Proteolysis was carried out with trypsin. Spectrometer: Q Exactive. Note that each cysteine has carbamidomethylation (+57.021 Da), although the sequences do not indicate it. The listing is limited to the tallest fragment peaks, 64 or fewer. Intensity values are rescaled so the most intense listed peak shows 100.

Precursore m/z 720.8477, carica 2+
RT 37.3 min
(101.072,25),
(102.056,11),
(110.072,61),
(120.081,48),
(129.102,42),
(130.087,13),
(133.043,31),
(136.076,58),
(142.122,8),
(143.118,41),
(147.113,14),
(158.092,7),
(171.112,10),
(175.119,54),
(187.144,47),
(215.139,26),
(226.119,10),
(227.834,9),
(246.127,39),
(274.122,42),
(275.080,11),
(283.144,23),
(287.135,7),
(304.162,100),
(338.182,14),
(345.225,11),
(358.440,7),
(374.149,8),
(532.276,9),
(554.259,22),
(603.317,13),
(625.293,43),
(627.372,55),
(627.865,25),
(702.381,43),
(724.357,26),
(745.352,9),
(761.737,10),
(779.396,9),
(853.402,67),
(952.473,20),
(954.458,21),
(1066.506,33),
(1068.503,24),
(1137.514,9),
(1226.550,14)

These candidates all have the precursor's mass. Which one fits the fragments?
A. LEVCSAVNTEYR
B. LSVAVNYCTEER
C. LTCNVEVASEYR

The answer is C, LTCNVEVASEYR. The counts of b and y ions that match are 2 for A, 3 for B and 10 for C.

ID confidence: very likely
Marked peaks: y1 175.119, y2 338.182, y4 554.259, y5 625.293, y6 724.357, y7 853.402, y8 952.473, y9 1066.506, y10 1226.550, b2 215.139, y1-NH3 158.092, a2 187.144, internal CNV 374.149, immonium E 102.056, immonium C(cam) 133.043, immonium Y 136.076